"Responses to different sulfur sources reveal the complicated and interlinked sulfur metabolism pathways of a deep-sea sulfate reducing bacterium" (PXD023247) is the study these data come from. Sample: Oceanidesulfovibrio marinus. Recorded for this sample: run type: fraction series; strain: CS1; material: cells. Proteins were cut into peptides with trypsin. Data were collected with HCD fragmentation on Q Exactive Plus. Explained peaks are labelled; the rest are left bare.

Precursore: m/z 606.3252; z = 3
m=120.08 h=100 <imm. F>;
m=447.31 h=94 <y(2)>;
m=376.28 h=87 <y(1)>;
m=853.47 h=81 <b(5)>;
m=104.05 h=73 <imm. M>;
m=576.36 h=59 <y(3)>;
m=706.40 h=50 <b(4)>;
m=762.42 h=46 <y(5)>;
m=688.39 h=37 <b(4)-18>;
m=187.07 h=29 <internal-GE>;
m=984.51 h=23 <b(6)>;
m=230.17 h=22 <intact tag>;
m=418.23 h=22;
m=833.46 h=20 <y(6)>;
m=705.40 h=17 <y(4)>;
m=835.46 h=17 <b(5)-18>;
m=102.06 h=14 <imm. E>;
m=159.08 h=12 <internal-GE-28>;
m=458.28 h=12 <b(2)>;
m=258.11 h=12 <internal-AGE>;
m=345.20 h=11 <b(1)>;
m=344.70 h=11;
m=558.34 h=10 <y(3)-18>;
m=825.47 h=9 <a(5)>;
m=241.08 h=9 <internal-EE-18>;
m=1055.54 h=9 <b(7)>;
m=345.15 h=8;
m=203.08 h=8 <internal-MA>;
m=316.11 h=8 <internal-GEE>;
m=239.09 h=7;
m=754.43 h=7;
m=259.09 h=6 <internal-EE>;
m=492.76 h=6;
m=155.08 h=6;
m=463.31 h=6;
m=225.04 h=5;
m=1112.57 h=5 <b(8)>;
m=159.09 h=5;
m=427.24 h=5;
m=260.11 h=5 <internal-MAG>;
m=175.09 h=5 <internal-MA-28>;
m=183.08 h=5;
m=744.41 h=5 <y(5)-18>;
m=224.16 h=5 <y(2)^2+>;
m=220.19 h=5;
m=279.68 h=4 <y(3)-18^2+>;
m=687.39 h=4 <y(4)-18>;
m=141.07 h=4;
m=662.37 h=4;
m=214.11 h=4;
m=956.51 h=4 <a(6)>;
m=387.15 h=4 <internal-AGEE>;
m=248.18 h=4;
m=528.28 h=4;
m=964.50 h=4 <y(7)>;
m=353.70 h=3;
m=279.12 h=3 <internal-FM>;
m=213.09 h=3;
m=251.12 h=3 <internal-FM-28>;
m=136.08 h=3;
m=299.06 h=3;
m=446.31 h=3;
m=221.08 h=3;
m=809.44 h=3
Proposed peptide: [TMT6plex]-DLFTFMAGEEAK[TMT6plex] - 99%
PTMs: a TMT 6/10/11-plex tag on the N-terminus and a TMT 6/10/11-plex tag on K12
Theoretical neutral mass: 1815.9483 Da
Matched intensity: 87%
Cleavages seen: 10 of 11
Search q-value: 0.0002
Neutral mass: 1815.954 Da
Residues whose order the peaks leave open: F3-T4